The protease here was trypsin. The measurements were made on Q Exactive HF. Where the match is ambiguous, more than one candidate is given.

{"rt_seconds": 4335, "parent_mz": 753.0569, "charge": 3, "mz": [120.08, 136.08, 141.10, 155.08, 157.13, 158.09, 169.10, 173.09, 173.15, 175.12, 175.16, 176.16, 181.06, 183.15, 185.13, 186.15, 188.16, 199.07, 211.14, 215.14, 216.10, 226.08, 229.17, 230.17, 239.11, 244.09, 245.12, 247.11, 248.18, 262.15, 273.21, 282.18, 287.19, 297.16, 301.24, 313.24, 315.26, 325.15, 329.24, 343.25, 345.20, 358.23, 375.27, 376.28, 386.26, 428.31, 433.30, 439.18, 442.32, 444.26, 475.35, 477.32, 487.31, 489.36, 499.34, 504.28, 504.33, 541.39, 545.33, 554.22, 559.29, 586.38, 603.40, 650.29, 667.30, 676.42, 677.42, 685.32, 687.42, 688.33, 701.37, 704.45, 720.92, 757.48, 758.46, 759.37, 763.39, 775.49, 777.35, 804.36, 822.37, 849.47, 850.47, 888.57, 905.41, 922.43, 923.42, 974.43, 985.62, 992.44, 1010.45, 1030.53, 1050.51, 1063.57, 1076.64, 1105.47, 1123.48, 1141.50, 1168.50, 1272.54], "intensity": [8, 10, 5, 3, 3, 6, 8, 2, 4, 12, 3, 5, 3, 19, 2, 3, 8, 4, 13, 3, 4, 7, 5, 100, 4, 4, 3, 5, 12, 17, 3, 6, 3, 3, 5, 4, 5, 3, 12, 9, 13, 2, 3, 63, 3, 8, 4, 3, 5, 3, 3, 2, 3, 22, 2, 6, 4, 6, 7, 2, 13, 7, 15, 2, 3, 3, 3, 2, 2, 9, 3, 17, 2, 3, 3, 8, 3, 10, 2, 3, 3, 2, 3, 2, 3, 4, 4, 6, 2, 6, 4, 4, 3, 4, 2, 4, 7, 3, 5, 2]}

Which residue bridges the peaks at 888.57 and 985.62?
A difference of 97.05 is observed; it matches proline (P), residue mass 97.05.

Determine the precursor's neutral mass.
2256.149 Da; that is (m/z − 1.00728) times 3.

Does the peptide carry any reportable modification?
Reportable modification: yes; a TMT 6/10/11-plex tag on K18.

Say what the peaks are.
ion	m/z
y1 +K[+229.1629]	376.28
y2 +L	489.36
y3 +N	603.40
y4 +T	704.45
y5 +A	775.49
y6 +L	888.57
y7 +P	985.62
b2 +EN	244.09
b6	685.32
b7 +H	822.37
b8 +T	923.42
b9 +S	1010.45
b10 +M	1141.50
b11 +M	1272.54
b14++ +PLA	777.35
y3-NH3	586.38
y4-NH3	687.42
y5-H2O	757.48
y5-NH3	758.46
b2-H2O	226.08
b3-H2O	325.15
b5-H2O	554.22
b6-H2O	667.30
b7-H2O	804.36
b8-H2O	905.41
b9-H2O	992.44
b10-H2O	1123.48
a2	216.10
int. PLA	282.18
intact tag	230.17

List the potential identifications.
ENVDNLHTSMMPLATNLK[+229.1629]
Estimated confidence: 0.99

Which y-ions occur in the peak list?
y1, y2, y3, y4, y5, y6 and y7.